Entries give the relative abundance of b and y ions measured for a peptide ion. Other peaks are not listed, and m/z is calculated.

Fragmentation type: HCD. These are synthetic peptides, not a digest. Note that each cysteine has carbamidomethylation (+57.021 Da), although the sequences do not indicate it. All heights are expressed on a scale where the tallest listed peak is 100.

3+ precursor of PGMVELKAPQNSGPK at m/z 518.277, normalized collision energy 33
147.113 7 y1
155.081 42 b2
244.166 9 y2
286.122 26 b3
301.187 6 y3
364.190 58 y7^2
378.210 1 b7^2
385.190 14 b4
388.219 6 y4
399.709 9 y8^2
413.728 16 b8^2
462.255 1 b9^2
463.756 12 y9^2
502.262 14 y5
514.233 26 b5
520.298 15 y10^2
526.284 1 b10^2
584.820 10 y11^2
627.317 16 b6
630.321 10 y6
634.354 17 y12^2
655.332 1 b13^2
699.874 13 y13^2
727.373 100 y7
728.385 78 y14^2
755.412 5 b7
798.410 52 y8
826.449 3 b8
926.505 14 y9
1039.589 5 y10
1168.632 3 y11
1267.700 1 y12

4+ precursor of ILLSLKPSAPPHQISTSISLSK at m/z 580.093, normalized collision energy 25
147.113 1 y1
227.175 23 b2
234.145 1 y2
340.259 1 b3
347.229 1 y3
434.261 1 y4
461.610 1 b13^3
465.593 1 y13^3
518.282 1 y15^3
532.303 1 y10^2
550.633 3 y16^3
593.332 2 y17^3
631.026 2 y18^3
634.377 1 y6
649.359 1 y12^2
660.037 17 y19^3
697.732 100 y20^3
697.886 5 y13^2
733.404 1 y14^2
735.425 27 y7
735.426 27 y21^3
776.920 2 y15^2
822.457 3 y8
825.446 13 y16^2
889.494 1 y17^2
935.541 3 y9
989.552 1 y19^2
1063.599 2 y10

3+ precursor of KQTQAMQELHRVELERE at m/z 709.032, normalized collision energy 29
148.060 2 y1
257.161 7 b2
304.162 5 y2
358.208 3 b3
433.204 1 y3
465.754 2 y7^2
534.283 3 y8^2
546.288 4 y4
557.304 1 b5
590.825 9 y9^2
655.347 6 y10^2
675.331 2 y5
676.349 2 b11^2
688.345 2 b6
719.376 8 y11^2
774.399 3 y6
784.896 14 y12^2
790.404 1 b13^2
820.415 26 y13^2
884.444 23 y14^2
934.968 100 y15^2
945.446 1 b8
998.997 41 y16^2

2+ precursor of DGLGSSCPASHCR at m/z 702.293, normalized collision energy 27
175.119 14 y1
286.140 13 b3
335.150 16 y2
343.161 13 b4
364.169 4 y6^2
430.193 10 b5
472.209 13 y3
487.700 8 y8^2
517.225 5 b6
531.216 17 y9^2
559.241 20 y4
559.727 60 y10^2
616.269 24 y11^2
630.278 10 y5
644.780 66 y12^2
677.256 15 b7
727.330 100 y6
887.361 30 y7
974.393 39 y8
1061.425 16 y9
1069.437 5 b11
1118.447 34 y10